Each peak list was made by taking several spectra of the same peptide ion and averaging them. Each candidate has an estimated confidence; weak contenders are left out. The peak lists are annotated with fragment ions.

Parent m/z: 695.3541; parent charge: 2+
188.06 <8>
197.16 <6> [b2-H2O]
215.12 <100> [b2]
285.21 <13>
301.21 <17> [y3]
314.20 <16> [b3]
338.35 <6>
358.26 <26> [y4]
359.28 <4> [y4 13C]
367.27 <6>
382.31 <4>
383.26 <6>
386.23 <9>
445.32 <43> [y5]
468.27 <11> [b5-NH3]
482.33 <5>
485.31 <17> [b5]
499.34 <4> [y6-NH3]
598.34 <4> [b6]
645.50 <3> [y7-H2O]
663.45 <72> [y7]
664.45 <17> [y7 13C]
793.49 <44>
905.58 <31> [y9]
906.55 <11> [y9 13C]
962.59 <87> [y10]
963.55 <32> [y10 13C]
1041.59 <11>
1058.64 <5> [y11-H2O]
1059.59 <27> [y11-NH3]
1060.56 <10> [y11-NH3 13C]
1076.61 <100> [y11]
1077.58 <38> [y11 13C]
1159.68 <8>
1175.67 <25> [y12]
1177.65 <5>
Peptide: DVVNGIEFASGGPK - 99%
Elemental formula: C61H96N16O21 | Calculated mass: 1388.6936 Da | Bond coverage: 9 of 13

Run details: The specimen is from Zea mays. Fragmentation was carried out by HCD. Fragment tolerance: 0.5 m/z.